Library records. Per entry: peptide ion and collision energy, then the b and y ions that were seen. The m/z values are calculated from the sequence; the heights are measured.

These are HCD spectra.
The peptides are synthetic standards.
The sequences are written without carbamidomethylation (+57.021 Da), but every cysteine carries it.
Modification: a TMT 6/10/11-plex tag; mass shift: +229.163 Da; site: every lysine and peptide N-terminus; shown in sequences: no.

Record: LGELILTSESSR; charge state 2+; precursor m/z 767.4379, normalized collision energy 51
mz[529.32]=100 (b3)
mz[642.40]=58 (b4)
mz[175.12]=37 (y1)
mz[343.25]=22 (b1)
mz[400.28]=21 (b2)
mz[349.18]=19 (y3)
mz[755.49]=19 (b5)
mz[262.15]=8 (y2)
mz[565.26]=4 (y5)
mz[478.23]=3 (y4)
mz[666.31]=3 (y6)
mz[779.39]=2 (y7)
mz[868.57]=2 (b6)
mz[892.47]=2 (y8)
mz[1005.56]=2 (y9)

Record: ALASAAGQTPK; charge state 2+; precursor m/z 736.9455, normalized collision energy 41
mz[473.33]=100 (y2)
mz[301.21]=66 (b1)
mz[414.29]=49 (b2)
mz[485.33]=38 (b3)
mz[572.36]=37 (b4)
mz[643.40]=33 (b5)
mz[376.28]=23 (y1)
mz[714.43]=22 (b6)
mz[899.51]=22 (b8)
mz[771.46]=17 (b7)
mz[574.38]=16 (y3)
mz[759.46]=14 (y5)
mz[830.49]=9 (y6)
mz[1000.56]=9 (b9)
mz[988.56]=7 (y8)
mz[1059.60]=7 (y9)
mz[901.53]=5 (y7)
mz[702.43]=3 (y4)
mz[1172.68]=3 (y10)

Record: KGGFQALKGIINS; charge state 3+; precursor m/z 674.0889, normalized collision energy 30
mz[488.80]=100 (b5++)
mz[524.32]=82 (b6++)
mz[580.86]=73 (b7++)
mz[759.49]=73 (b8++)
mz[844.54]=64 (b10++)
mz[860.54]=36 (y6)
mz[901.09]=36 (b11++)
mz[220.09]=32 (y2)
mz[424.77]=32 (b4++)
mz[788.00]=23 (b9++)
mz[973.62]=23 (y7)
mz[1044.66]=23 (y8)
mz[333.18]=18 (y3)
mz[294.22]=14 (b1++)
mz[351.24]=14 (b3++)
mz[503.28]=9 (y5)
mz[848.54]=9 (b4)
mz[587.43]=5 (b1)
mz[660.40]=5 (y10++)
mz[1047.64]=5 (b6)

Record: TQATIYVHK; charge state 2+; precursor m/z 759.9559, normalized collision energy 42
mz[376.28]=100 (y1)
mz[513.33]=65 (y2)
mz[631.36]=64 (b4)
mz[744.45]=50 (b5)
mz[907.51]=41 (b6)
mz[331.22]=39 (b1)
mz[459.28]=35 (b2)
mz[530.31]=34 (b3)
mz[775.47]=20 (y4)
mz[612.40]=18 (y3)
mz[1006.58]=13 (b7)
mz[888.55]=11 (y5)

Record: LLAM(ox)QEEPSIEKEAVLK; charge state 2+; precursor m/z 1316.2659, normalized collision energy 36
mz[343.25]=100 (b1)
mz[376.28]=88 (y1)
mz[527.38]=86 (b3)
mz[456.34]=82 (b2)
mz[1571.98]=75 (y10)
mz[489.36]=59 (y2)
mz[786.49]=44 (y10++)
mz[1145.77]=42 (y6)
mz[1060.55]=34 (b7)
mz[659.47]=32 (y4)
mz[1274.81]=28 (y7)
mz[588.43]=26 (y3)
mz[931.51]=24 (b6)
mz[788.51]=23 (y5)
mz[1072.09]=19 (b15++)
mz[1128.63]=18 (b16++)
mz[1022.56]=16 (b14++)
mz[674.41]=15 (b4)
mz[851.01]=14 (y11++)
mz[987.04]=11 (b13++)
mz[802.47]=10 (b5)
mz[915.53]=10 (y12++)
mz[979.56]=7 (y13++)
mz[1474.92]=7 (y9)
mz[1701.02]=7 (y11)
mz[1958.12]=7 (y13)

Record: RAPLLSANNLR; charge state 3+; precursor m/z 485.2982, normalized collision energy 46
mz[175.12]=100 (y1)
mz[674.36]=57 (y6)
mz[193.64]=56 (b1++)
mz[434.28]=29 (b6++)
mz[787.44]=23 (y7)
mz[526.82]=20 (b8++)
mz[334.23]=19 (b4++)
mz[587.33]=18 (y5)
mz[516.29]=16 (y4)
mz[277.68]=15 (b3++)
mz[469.80]=15 (b7++)
mz[386.27]=14 (b1)
mz[390.77]=14 (b5++)
mz[667.45]=12 (b4)
mz[288.20]=11 (y2)
mz[997.58]=11 (y9)
mz[229.16]=7 (b2++)
mz[402.25]=7 (y3)
mz[583.85]=6 (b9++)
mz[867.56]=6 (b6)
mz[900.53]=6 (y8)
mz[554.36]=5 (b3)
mz[457.31]=4 (b2)
mz[1052.64]=4 (b8)
mz[1068.62]=4 (y10)
mz[780.53]=3 (b5)
mz[938.60]=3 (b7)

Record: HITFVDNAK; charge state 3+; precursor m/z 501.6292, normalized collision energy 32
mz[376.28]=100 (y1)
mz[676.38]=85 (y4)
mz[728.43]=66 (b4)
mz[581.36]=64 (b3)
mz[447.31]=52 (y2)
mz[561.36]=48 (y3)
mz[367.23]=46 (b1)
mz[291.18]=41 (b3++)
mz[364.72]=32 (b4++)
mz[942.52]=16 (b6)
mz[471.77]=14 (b6++)
mz[775.45]=13 (y5)
mz[827.50]=11 (b5)
mz[240.66]=5 (b2++)
mz[414.25]=5 (b5++)
mz[528.79]=4 (b7++)
mz[184.12]=3 (b1++)

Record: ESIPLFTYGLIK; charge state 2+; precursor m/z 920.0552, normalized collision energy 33
mz[559.33]=100 (b3)
mz[1280.78]=97 (y9)
mz[446.24]=82 (b2)
mz[376.28]=41 (y1)
mz[659.47]=26 (y4)
mz[923.58]=23 (y6)
mz[489.36]=22 (y2)
mz[822.53]=22 (y5)
mz[359.21]=21 (b1)
mz[1070.64]=18 (y7)
mz[769.47]=16 (b5)
mz[916.53]=12 (b6)
mz[1237.67]=11 (b9)
mz[1017.58]=9 (b7)
mz[602.44]=8 (y3)
mz[1183.73]=7 (y8)
mz[1350.75]=7 (b10)
mz[1480.90]=7 (y11)
mz[640.89]=3 (y9++)
mz[1463.83]=3 (b11)

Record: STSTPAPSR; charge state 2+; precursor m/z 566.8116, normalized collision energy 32
mz[774.42]=100 (b6)
mz[175.12]=62 (y1)
mz[606.33]=47 (b4)
mz[958.50]=30 (b8)
mz[505.28]=21 (b3)
mz[527.29]=21 (y5)
mz[816.42]=19 (y8)
mz[715.37]=15 (y7)
mz[317.20]=11 (b1)
mz[628.34]=11 (y6)
mz[359.20]=9 (y3)
mz[418.25]=9 (b2)

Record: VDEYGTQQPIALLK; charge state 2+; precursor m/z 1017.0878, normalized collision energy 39
mz[444.27]=100 (b2)
mz[376.28]=93 (y1)
mz[883.62]=61 (y6)
mz[489.36]=58 (y2)
mz[673.48]=42 (y4)
mz[573.31]=40 (b3)
mz[1150.56]=39 (b8)
mz[602.44]=38 (y3)
mz[736.37]=34 (b4)
mz[1022.50]=33 (b7)
mz[329.24]=32 (b1)
mz[793.39]=26 (b5)
mz[894.44]=25 (b6)
mz[1011.68]=6 (y7)
mz[786.57]=5 (y5)
mz[1297.80]=4 (y10)
mz[1360.69]=4 (b10)
mz[1431.73]=4 (b11)
mz[1139.73]=3 (y8)
mz[1240.78]=2 (y9)
mz[1247.61]=2 (b9)
mz[1544.82]=2 (b12)
mz[1657.90]=1 (b13)

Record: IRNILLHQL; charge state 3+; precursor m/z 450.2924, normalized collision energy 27
mz[545.36]=100 (b7++)
mz[476.83]=39 (b6++)
mz[952.65]=12 (b6)
mz[260.16]=8 (y2)
mz[609.39]=8 (b8++)
mz[420.29]=7 (b5++)
mz[132.10]=2 (y1)
mz[250.18]=2 (b2++)
mz[307.20]=2 (b3++)
mz[839.57]=2 (b5)
mz[363.74]=1 (b4++)
mz[397.22]=1 (y3)
mz[510.30]=1 (y4)
mz[623.39]=1 (y5)